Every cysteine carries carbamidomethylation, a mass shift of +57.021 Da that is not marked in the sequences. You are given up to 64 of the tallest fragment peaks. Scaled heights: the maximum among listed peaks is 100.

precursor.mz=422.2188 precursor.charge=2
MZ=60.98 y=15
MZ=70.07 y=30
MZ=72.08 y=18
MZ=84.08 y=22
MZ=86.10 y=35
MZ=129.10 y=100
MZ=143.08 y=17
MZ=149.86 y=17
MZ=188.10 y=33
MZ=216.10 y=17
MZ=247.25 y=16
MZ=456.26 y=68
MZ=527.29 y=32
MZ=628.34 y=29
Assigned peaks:
* 70.07 = imm. P
* 188.10 = a2
* 216.10 = b2
* 456.26 = y4
* 527.29 = y5
* 628.34 = y6
Proposed peptide: NTTAPPSR (90%)
Mods: none
Precursor mass error: -1.9 ppm
Share of listed intensity explained: 47%
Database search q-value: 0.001
Order not shown by the fragments: N1-T2, P5-R8

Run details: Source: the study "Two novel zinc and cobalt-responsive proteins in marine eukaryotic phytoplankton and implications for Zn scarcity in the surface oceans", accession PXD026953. Recorded for this sample: organism: Thalassiosira pseudonana; strain: CCMP1335; material: whole cells; treatment: zinc added (no cobalt); time: log phase; medium: EDTA-buffered trace metal seawater medium. Digestion enzyme: trypsin. Recorded on Q Exactive.